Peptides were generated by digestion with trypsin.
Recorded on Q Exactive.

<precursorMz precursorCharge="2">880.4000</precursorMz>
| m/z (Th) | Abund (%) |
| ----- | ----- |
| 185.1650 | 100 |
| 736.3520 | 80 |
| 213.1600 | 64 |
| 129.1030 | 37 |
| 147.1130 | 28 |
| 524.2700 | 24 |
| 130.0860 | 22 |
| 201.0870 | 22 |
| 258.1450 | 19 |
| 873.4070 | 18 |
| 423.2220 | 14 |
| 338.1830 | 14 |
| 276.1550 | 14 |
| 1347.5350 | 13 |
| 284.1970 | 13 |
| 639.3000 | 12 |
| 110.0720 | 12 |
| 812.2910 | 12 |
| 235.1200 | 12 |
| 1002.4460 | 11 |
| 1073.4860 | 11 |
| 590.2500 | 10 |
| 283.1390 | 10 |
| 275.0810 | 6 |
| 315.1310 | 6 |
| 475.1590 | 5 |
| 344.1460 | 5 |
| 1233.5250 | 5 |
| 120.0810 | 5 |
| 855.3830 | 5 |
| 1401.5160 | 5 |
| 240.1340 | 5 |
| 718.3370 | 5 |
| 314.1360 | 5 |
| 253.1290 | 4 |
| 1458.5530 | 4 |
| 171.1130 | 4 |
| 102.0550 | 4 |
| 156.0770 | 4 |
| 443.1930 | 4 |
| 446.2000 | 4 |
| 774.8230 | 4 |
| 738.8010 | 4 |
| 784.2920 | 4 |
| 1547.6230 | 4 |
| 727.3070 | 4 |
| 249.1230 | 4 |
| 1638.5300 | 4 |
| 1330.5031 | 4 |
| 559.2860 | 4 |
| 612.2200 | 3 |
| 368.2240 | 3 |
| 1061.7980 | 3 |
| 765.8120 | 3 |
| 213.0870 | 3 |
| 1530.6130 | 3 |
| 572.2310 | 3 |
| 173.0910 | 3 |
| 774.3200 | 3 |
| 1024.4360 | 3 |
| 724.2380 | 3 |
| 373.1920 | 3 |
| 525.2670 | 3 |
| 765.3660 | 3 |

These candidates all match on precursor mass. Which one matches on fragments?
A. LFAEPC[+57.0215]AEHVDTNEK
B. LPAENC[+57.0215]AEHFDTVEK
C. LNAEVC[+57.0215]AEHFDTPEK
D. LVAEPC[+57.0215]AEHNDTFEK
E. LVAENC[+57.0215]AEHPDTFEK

E = LVAENC[+57.0215]AEHPDTFEK. The number of matched b and y ions is 3 for A, 3 for B, 8 for C, 10 for D and 16 for E.

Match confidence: 0.99
Fragment annotation: a2 at 185.1650, y6 at 736.3520, b2 at 213.1600, y1-H2O at 129.1030, y1 at 147.1130, y4 at 524.2700, y1-NH3 at 130.0860, internal AE at 201.0870, y2-H2O at 258.1450, y7 at 873.4070, y3 at 423.2220, y2 at 276.1550, b3 at 284.1970, y5 at 639.3000, H immonium at 110.0720, internal HP at 235.1200, y8 at 1002.4460, y9 at 1073.4860, internal NC[+57.0215] at 275.0810, internal AEN at 315.1310, internal AENC[+57.0215] at 475.1590, y10 at 1233.5250, F immonium at 120.0810, y7-H2O at 855.3830, y6-H2O at 718.3370, internal PDT at 314.1360, internal VA at 171.1130, E immonium at 102.0550, y13++ isotope at 774.8230, y12++ at 738.8010, y13 at 1547.6230, internal TF at 249.1230, y13-NH3++ at 765.8120, internal PD at 213.0870, y13-NH3 at 1530.6130, internal AE-CO at 173.0910, y13++ at 774.3200, b9 at 1024.4360